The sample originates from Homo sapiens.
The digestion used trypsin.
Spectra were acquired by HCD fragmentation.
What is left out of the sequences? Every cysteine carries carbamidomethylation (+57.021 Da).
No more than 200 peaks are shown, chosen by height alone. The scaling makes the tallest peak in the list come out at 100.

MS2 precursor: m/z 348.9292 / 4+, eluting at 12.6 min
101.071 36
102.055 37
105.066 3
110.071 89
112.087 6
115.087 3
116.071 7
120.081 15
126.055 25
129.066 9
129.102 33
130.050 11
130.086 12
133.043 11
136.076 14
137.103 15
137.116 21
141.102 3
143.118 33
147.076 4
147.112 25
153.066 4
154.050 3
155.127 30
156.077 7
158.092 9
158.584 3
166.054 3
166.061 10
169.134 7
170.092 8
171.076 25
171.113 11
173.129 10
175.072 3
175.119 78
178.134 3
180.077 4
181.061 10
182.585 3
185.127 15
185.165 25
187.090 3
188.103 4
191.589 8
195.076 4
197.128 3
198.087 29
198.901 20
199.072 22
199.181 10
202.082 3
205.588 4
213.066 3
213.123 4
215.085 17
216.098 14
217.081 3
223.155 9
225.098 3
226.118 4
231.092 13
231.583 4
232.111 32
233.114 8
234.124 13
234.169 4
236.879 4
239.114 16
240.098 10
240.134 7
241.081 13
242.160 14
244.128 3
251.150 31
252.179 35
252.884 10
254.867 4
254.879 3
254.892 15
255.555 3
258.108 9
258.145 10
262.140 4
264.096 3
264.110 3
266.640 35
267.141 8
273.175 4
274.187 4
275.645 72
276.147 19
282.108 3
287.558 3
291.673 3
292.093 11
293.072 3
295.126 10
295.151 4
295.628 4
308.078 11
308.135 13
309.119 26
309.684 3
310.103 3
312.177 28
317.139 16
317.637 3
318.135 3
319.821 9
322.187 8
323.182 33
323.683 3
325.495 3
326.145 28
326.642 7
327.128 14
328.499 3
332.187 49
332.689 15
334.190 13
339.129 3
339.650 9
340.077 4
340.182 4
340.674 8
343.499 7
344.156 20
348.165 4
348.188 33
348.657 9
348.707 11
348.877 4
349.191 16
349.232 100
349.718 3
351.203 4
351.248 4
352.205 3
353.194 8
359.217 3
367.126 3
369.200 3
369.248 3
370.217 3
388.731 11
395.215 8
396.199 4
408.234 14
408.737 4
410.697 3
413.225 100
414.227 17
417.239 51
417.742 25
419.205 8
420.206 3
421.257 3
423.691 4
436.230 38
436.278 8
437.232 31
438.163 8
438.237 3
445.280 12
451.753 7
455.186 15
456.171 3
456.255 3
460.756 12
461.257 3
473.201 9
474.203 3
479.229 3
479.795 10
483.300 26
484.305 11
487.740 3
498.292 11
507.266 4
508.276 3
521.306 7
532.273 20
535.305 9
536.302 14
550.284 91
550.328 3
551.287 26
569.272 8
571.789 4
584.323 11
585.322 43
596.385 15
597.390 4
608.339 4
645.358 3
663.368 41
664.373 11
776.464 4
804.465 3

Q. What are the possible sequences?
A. QSQESGLLHTHR (confidence 0.99)

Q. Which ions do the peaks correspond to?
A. 413.225 = y_3, 550.284 = y_4, 110.071 = H immonium, 175.119 = y_1, 275.645 = y_4²⁺, 417.239 = y_7²⁺, 332.187 = y_5²⁺, 663.368 = y_5, 102.055 = E immonium, 101.071 = a_1, 266.640 = y_4-H2O²⁺, 143.118 = internal GL-CO, 323.182 = y_5-H2O²⁺, 251.150 = internal LH, 198.087 = b_2-H2O, 312.177 = y_2, 326.145 = b_3-H2O, 551.287 = y_4 M+1, 417.742 = y_7²⁺ M+1, 199.072 = b_2-NH3, 532.273 = y_4-H2O, 344.156 = b_3, 276.147 = y_4²⁺ M+1, 414.227 = y_3 M+1, 239.114 = internal HT, 332.689 = y_5²⁺ M+1, 455.186 = b_4-H2O, 327.128 = b_3-NH3, 408.234 = y_7-H2O²⁺, 216.098 = b_2, 460.756 = y_8²⁺, 171.113 = internal GL, 388.731 = y_6²⁺, 664.373 = y_5 M+1, 258.145 = internal SGL, 240.098 = internal QE-H2O, 258.108 = internal QE, 473.201 = b_4, 158.092 = y_1-NH3, 223.155 = internal LH-CO, 395.215 = y_3-H2O, 267.141 = y_4-H2O²⁺ M+1, 451.753 = y_8-H2O²⁺, 240.134 = internal SGL-H2O, 112.087 = R-NH3 immonium, 396.199 = y_3-NH3, 295.151 = y_2-NH3, 408.737 = y_7-H2O²⁺ M+1, 188.103 = a_2, 461.257 = y_8²⁺ M+1, 421.257 = internal GLLH, 456.171 = b_4-NH3, 474.203 = b_4 M+1, 645.358 = y_5-H2O, 217.081 = internal ES, 323.683 = y_5-H2O²⁺ M+1